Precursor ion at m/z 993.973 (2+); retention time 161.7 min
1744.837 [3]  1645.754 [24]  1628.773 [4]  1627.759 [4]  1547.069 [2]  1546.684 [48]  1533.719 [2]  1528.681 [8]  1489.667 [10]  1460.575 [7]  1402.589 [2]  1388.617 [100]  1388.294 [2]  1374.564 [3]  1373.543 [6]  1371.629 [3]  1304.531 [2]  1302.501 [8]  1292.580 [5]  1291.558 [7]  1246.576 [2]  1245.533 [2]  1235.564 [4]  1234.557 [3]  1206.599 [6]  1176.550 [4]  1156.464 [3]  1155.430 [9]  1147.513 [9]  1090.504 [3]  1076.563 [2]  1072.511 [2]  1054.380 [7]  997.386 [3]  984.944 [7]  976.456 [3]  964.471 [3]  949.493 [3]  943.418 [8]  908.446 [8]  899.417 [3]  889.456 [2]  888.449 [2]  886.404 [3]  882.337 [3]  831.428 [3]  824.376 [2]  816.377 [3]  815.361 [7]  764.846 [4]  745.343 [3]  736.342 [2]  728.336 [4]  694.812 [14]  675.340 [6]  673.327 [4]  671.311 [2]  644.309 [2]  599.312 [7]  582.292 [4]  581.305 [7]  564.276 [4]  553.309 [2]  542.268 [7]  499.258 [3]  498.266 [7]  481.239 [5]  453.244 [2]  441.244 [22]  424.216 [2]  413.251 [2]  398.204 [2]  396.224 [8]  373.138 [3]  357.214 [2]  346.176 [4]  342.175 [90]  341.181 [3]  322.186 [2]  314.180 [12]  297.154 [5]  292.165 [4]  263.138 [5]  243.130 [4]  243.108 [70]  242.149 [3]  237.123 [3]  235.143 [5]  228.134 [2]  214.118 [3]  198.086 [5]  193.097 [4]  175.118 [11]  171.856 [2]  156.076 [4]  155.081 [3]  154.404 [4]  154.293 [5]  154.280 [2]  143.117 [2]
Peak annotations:
* 175.12 = y1
* 322.19 = y2
* 542.27 = y4
* 671.31 = y5
* 728.34 = y6
* 815.36 = y7
* 886.40 = y8
* 943.42 = y9
* 1147.51 = y11
* 1291.56 = y13
* 1388.62 = y14
* 694.81 = y14^2
* 1489.67 = y15
* 745.34 = y15^2
* 1546.68 = y16
* 1645.75 = y17
* 243.11 = b2
* 342.18 = b3
* 441.24 = b4
* 498.27 = b5
* 599.31 = b6
* 1528.68 = y16-H2O
* 764.85 = y16-H2O^2
* 424.22 = b4-NH3
* 481.24 = b5-NH3
* 581.31 = b6-H2O
* 314.18 = a3
* 413.25 = a4
* 155.08 = internal PG
* 214.12 = internal NV
* 357.21 = internal VVGT
Candidate: [Carbamidomethyl]-ANVVGTPGSGFGASGEGYFR - 70%; alternatively something else - 30%
Neutral mass: 1985.931 Da

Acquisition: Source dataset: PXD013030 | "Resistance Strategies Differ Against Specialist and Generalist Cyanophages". Sample details: organism: Synechococcus; treatment: cyanophage infection. The enzyme used for digestion was trypsin. The spectra come from Q Exactive, and fragmentation was by HCD.